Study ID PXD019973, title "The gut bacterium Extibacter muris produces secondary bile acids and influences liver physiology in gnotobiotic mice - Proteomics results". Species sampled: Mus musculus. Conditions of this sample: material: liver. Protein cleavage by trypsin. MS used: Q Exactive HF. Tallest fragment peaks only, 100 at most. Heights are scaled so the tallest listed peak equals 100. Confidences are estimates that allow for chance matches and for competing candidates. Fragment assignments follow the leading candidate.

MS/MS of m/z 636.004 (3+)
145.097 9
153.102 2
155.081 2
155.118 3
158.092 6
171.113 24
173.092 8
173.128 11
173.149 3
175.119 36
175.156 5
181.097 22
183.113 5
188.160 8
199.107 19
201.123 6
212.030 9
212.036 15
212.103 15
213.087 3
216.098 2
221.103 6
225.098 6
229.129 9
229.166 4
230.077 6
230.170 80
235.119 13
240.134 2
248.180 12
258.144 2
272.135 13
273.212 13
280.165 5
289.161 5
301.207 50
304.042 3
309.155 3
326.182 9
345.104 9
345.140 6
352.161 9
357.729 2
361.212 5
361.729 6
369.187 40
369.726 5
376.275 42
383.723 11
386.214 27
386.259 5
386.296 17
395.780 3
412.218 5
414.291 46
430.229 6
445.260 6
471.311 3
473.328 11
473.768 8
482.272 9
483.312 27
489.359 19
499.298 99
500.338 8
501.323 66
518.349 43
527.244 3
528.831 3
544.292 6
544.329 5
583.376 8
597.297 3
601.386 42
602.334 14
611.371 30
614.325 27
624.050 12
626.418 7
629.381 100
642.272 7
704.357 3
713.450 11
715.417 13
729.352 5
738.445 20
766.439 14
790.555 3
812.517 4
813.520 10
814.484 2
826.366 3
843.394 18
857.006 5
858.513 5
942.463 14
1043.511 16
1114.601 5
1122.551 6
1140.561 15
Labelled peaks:
  629.38 b4
  499.30 y4
  230.17 intact tag
  501.32 b3
  301.21 b1
  414.29 b2
  601.39 a4
  369.19 y3-NH3
  175.12 y1
  611.37 b4-H2O
  614.33 y5
  386.21 y3
  483.31 b3-H2O
  171.11 internal PT-CO
  181.10 internal PT-H2O
  738.45 a5
  199.11 internal PT
  843.39 y7
  386.30 a2
  1043.51 y9
  212.10 internal PN
  1140.56 y10
  766.44 b5
  942.46 y8
  273.21 a1
  235.12 internal HP
  272.14 y2-NH3
  473.33 a3
  173.13 internal LS-CO
  383.72 b5²⁺
  482.27 y4-NH3
  345.10 internal NDD
  473.77 b7-H2O²⁺
  642.27 internal PTVNDD
  158.09 y1-NH3
  1122.55 y10-H2O
  201.12 internal LS
  230.08 internal ND
  412.22 internal PTVN
  729.35 y6
  183.11 internal LS-H2O
  289.16 y2
  826.37 y7-NH3
  597.30 y5-NH3
  704.36 b11²⁺
  527.24 internal PTVND
  216.10 internal SQ
Possible peptides:
* [+229.1629]-ALSQHPTVNDDLPNR, probability 0.99
Matched intensity: 72% | From protein: Flavin-containing monooxygenase 5 (Fmo5, P97872) | Position in protein: 278-292 | Precursor neutral mass: 1904.990 Da | Residues the ladder does not order: none